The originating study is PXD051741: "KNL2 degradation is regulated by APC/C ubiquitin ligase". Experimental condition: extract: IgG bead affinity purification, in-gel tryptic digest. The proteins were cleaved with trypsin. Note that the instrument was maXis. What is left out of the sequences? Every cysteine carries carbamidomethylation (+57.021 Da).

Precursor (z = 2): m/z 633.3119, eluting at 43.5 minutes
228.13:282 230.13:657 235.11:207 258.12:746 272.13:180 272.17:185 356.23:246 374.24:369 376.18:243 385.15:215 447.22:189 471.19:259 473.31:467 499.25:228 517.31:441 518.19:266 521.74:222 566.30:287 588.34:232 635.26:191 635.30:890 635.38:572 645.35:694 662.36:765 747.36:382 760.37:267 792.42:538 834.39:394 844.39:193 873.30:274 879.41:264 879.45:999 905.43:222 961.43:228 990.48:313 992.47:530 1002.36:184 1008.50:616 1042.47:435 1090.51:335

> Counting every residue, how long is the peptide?
Number of residues: 11.

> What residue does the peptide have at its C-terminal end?
K, that is, lysine.

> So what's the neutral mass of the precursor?
Computed: 1264.609 Da. Method: (m/z − 1.00728) × 2.

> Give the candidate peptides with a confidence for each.
1. AWESFGDVQVK, almost certain, 99%

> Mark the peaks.
ion	m/z
a2	230.13
b2	258.12
int. GDV	272.13
y3-H2O	356.23
y3	374.24
y4	473.31
y5	588.34
y6	645.35
y7	792.42
y8	879.45
y9-H2O	990.48
y9	1008.50

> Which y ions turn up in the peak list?
y3, y4, y5, y6, y7, y8 and y9.

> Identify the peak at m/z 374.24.
mz=374.24; ion=y3; description=the last 3 residues (QVK), charge 1+